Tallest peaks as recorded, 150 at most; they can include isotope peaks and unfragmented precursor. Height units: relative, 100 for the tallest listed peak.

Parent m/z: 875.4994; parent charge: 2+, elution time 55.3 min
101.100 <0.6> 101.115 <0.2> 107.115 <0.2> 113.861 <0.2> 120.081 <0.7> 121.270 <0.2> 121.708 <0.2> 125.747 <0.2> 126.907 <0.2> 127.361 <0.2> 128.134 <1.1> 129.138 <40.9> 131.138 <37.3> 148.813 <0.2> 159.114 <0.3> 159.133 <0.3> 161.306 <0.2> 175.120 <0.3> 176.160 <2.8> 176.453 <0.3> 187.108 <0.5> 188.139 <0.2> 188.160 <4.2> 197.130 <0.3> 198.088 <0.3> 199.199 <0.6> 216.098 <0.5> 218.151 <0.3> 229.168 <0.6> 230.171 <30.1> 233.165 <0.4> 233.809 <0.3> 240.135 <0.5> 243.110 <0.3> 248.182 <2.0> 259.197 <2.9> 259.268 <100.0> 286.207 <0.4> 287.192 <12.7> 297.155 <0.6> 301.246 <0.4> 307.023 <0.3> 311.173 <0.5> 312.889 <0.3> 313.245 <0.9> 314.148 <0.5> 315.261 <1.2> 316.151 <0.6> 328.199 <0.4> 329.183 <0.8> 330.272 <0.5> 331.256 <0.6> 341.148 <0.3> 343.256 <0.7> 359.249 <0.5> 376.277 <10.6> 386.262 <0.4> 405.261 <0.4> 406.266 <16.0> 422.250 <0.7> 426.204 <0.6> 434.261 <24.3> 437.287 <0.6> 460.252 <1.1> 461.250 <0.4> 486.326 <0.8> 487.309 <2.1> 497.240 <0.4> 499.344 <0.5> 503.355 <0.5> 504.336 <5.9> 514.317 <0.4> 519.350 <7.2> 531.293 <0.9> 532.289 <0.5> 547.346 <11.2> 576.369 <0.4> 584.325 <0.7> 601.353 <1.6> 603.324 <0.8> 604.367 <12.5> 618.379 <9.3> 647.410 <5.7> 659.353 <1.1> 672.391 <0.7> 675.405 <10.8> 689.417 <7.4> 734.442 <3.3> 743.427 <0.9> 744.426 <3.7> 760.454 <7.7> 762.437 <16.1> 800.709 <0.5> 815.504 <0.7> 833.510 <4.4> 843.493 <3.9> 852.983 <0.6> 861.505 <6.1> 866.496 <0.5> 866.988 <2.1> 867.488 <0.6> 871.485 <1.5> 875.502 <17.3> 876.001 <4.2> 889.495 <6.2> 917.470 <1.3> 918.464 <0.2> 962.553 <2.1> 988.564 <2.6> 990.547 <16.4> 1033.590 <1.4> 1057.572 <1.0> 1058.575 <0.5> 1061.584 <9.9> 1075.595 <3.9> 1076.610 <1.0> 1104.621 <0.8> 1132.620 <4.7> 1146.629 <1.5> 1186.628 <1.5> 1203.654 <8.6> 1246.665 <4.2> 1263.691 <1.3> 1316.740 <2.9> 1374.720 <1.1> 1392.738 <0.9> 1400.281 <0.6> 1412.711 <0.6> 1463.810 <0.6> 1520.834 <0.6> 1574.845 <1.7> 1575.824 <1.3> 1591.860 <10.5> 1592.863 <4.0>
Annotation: immonium F at 120.081 | tag reporter at 128.134 | tag reporter at 129.138 | tag reporter at 131.138 | int(SV-CO) at 159.114 | int(SV) at 187.108 | int(GAS-H2O) at 198.088 | int(GAS) at 216.098 | intact tag at 230.171 | int(NQ) at 243.110 | a1 at 259.197 | b1 at 287.192 | int(ANQ) at 314.148 | int(SVE) at 316.151 | int(IGAS) at 329.183 | y1-NH3 at 359.249 | y1 at 376.277 | a2 at 406.266 | b2 at 434.261 | y2-H2O at 486.326 | y2-NH3 at 487.309 | y2 at 504.336 | a3 at 519.350 | b3 at 547.346 | a4 at 576.369 | y3-NH3 at 601.353 | b4 at 604.367 | y3 at 618.379 | a5 at 647.410 | y4-NH3 at 672.391 | b5 at 675.405 | y4 at 689.417 | a6 at 734.442 | y5-NH3 at 743.427 | b6-H2O at 744.426 | y5 at 760.454 | b6 at 762.437 | a7 at 833.510 | b7-H2O at 843.493 | b7 at 861.505 | parent-H2O(2+) at 866.496 | parent-NH3(2+) at 866.988 | parent-NH3(2+)+i at 867.488 | y6-H2O at 871.485 | parent(2+) at 875.502 | parent(2+)+i at 876.001 | y6 at 889.495 | a8 at 962.553 | y7 at 988.564 | b8 at 990.547 | a9 at 1033.590 | b9 at 1061.584 | y8 at 1075.595 | a10 at 1104.621 | b10 at 1132.620 | y9 at 1146.629 | y10-NH3 at 1186.628 | y10 at 1203.654 | b11 at 1246.665 | y11 at 1316.740 | b12 at 1374.720 | y12 at 1463.810
Proposed peptide: [TMT6plex]-GFIGASVEAANQK[TMT6plex] - 99%
Elemental formula: C72[13C]8H130N18[15N]2O23
Monoisotopic mass: 1748.9827 Da
From protein: CTP synthase (pyrG, P13242)
Location: 523-535
Measured neutral mass: 1748.984 Da
Order taken from the database: none

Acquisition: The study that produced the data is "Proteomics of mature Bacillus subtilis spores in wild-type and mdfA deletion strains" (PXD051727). Sample origin: Bacillus subtilis PY79. Conditions of this sample: strain: PY79; material: mature spores; extract: high pH reversed-phase peptide fraction; fraction: 5. The proteins were cleaved with trypsin. The instrument in this experiment was Orbitrap Fusion.